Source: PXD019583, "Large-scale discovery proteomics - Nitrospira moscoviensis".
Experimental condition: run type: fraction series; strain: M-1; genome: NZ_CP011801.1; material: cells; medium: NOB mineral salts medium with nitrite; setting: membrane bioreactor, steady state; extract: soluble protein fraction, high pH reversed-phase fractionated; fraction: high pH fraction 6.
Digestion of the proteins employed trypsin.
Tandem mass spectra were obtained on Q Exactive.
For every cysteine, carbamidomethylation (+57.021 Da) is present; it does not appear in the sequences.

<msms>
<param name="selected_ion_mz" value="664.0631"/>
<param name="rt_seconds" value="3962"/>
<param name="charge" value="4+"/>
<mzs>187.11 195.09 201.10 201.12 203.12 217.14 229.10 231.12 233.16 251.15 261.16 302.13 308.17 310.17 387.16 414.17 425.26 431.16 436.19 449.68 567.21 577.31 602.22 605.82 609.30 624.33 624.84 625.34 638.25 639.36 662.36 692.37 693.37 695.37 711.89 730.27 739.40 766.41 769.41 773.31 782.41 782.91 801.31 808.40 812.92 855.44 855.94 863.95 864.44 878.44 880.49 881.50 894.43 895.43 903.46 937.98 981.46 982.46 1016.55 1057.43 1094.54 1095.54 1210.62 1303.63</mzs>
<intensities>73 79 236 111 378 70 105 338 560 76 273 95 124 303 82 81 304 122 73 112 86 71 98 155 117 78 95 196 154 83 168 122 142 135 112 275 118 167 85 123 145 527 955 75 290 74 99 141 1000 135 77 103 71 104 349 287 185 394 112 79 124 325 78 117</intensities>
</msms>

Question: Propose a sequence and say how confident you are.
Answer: YADHDAGAPMSDVLGHIHAASQVYK
Probability: 0.99

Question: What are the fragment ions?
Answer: 801.31 = b8, 903.46 = y8, 310.17 = y2, 812.92 = y15++, 730.27 = b7, 662.36 = y12++, 766.41 = y7, 605.82 = y11++, 878.44 = y16++, 695.37 = y6, 308.17 = int LGH, 431.16 = int PMSD, 711.89 = y13++, 449.68 = b9++, 1016.55 = y9, 602.22 = b5, 302.13 = int SDV, 769.41 = y14++, 1210.62 = y11, 624.33 = y5, 577.31 = y10++